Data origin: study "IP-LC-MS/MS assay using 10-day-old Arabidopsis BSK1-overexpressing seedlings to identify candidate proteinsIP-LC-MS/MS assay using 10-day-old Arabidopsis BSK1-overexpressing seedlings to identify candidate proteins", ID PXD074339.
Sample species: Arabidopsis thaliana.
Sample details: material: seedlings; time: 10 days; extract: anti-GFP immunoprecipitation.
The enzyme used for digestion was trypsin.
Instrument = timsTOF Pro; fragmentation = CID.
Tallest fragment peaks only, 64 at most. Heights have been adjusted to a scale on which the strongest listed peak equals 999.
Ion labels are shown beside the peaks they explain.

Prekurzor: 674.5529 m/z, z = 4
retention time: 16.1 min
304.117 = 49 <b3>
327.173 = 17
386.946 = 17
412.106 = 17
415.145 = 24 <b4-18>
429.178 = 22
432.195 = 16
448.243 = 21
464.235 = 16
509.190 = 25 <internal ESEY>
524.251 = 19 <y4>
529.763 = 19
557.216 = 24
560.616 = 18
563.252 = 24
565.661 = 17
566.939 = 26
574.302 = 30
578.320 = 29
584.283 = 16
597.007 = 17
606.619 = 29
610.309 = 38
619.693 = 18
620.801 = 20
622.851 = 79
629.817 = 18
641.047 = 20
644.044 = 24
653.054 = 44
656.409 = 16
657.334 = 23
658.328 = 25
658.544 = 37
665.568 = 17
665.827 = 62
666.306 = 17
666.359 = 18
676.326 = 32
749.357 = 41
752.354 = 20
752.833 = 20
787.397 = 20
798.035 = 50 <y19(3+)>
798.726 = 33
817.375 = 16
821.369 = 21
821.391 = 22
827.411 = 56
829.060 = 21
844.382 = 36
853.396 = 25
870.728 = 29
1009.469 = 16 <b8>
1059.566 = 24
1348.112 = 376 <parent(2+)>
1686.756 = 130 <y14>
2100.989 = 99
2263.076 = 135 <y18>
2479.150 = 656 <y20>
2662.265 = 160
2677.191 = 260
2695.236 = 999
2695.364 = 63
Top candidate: SESEYERKPSYGRSEEQEEGYR (confidence 0.60)
Precursor neutral mass: 2694.182 Da